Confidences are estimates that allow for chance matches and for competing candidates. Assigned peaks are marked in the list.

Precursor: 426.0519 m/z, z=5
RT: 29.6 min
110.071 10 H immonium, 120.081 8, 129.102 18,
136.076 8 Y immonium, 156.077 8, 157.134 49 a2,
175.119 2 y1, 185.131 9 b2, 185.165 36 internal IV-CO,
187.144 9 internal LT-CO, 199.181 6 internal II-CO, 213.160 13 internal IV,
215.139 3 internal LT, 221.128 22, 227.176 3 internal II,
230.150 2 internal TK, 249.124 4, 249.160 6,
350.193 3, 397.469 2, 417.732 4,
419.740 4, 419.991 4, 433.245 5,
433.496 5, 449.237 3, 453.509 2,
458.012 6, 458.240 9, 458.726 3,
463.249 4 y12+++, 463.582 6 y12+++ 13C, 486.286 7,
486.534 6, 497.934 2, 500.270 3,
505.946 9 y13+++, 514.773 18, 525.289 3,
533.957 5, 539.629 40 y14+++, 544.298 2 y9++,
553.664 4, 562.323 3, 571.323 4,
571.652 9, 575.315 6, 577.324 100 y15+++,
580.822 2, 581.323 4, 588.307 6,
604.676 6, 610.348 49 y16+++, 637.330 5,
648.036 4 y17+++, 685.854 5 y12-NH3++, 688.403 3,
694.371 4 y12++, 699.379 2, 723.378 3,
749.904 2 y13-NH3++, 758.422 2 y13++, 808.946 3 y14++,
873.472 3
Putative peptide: AIIVLTKSGRSAHQVARYR
Posterior probability: 90%
Competing matches: none
Mods: none | Monoisotopic mass: 2125.2232 Da | Mass error: -0.1 ppm | Share of listed intensity explained: 63% | Cleavages seen: 8 of 18 | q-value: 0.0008 | Residues whose order the peaks leave open: A1-I2, S8-R10, S11-Y18

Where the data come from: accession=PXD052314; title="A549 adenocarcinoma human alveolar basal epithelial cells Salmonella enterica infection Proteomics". Species in the dataset: Escherichia coli and Homo sapiens. Sample details: strain: A549; material: cells. There was no protease digestion in this experiment. The fragmentation method was HCD, and the measurements were made on Orbitrap Exploris 480.